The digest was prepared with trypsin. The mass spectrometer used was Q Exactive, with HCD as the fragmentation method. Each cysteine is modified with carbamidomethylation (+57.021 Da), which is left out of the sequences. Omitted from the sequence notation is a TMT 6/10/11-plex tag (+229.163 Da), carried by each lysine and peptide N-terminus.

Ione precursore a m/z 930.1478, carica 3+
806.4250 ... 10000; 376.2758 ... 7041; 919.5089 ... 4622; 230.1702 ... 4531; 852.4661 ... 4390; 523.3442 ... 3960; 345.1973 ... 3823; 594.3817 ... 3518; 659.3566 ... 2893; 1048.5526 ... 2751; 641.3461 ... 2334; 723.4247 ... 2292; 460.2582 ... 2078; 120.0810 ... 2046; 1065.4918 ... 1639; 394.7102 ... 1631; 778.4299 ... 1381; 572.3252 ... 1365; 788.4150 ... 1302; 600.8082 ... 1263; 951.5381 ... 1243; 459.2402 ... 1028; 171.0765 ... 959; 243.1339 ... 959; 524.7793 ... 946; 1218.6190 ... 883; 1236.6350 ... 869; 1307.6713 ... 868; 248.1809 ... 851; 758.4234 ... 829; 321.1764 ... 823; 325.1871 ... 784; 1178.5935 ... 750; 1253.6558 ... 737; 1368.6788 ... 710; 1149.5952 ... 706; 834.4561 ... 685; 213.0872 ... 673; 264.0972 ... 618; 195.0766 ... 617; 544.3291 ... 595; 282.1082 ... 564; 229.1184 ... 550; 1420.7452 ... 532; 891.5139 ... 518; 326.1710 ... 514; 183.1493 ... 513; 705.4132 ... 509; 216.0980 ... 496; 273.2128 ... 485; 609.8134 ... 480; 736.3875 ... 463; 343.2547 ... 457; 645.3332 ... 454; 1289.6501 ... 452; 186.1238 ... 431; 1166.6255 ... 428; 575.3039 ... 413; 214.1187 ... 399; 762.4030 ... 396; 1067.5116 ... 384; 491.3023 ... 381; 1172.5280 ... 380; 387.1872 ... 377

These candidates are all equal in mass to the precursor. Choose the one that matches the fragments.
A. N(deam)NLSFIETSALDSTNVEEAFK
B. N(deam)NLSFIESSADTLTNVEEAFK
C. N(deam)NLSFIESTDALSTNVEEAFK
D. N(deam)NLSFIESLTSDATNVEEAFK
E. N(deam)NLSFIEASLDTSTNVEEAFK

Candidate A. Ion matches (b and y): 20 for A, 14 for B, 16 for C, 14 for D and 15 for E.

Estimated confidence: highly likely
Peak assignments: 120.0810 -> imm F, 186.1238 -> NV-28 internal, 214.1187 -> NV internal, 216.0980 -> TN internal, 229.1184 -> LD internal, 230.1702 -> whole tag, 243.1339 -> IE internal, 345.1973 -> b1, 376.2758 -> y1, 387.1872 -> SALD internal, 459.2402 -> b2, 523.3442 -> y2, 524.7793 -> y7-17(2+), 544.3291 -> a3, 572.3252 -> b3, 575.3039 -> y8-17(2+), 594.3817 -> y3, 641.3461 -> b4-18, 659.3566 -> b4, 705.4132 -> y4-18, 723.4247 -> y4, 778.4299 -> a5, 788.4150 -> b5-18, 806.4250 -> b5, 834.4561 -> y5-18, 852.4661 -> y5, 891.5139 -> a6, 919.5089 -> b6, 951.5381 -> y6, 1048.5526 -> b7, 1149.5952 -> b8, 1166.6255 -> y8, 1218.6190 -> b9-18, 1236.6350 -> b9, 1253.6558 -> y9, 1289.6501 -> b10-18, 1307.6713 -> b10, 1368.6788 -> y10, 1420.7452 -> b11